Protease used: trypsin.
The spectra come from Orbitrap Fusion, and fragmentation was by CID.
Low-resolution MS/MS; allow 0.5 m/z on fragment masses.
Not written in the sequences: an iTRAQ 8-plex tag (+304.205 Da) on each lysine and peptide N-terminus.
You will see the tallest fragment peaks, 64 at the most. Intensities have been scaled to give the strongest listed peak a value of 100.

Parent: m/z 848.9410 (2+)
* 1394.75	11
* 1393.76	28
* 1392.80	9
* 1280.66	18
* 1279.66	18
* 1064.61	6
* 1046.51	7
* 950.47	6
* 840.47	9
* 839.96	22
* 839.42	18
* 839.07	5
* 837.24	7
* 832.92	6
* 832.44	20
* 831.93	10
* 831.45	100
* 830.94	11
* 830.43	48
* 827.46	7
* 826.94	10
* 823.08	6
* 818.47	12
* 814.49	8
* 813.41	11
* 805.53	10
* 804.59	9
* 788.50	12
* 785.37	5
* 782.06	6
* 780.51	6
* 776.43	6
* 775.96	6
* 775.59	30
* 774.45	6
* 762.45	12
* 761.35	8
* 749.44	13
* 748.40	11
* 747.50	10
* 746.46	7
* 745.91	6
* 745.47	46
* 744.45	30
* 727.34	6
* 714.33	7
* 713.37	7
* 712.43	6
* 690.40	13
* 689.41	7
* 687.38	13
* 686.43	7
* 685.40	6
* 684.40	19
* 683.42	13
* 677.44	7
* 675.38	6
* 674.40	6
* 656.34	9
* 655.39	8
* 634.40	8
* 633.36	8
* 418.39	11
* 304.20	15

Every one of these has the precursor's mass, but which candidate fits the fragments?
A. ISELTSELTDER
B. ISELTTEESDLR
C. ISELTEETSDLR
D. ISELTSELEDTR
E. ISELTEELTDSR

Option A. For the b and y ions, the match counts are 10 for A, 6 for B, 5 for C, 8 for D and 5 for E.

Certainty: very high, 98%
Fragment annotation:
mz,ion
304.20,y2
633.36,y5
762.45,y6
950.47,y8
1279.66,y11
418.39,b1
634.40,b3
747.50,b4
1064.61,b7
1393.76,b10
745.47,y6-NH3
830.43,b5-H2O
839.96,p-H2O++
1280.66,y11 iso1
1394.75,b10 iso1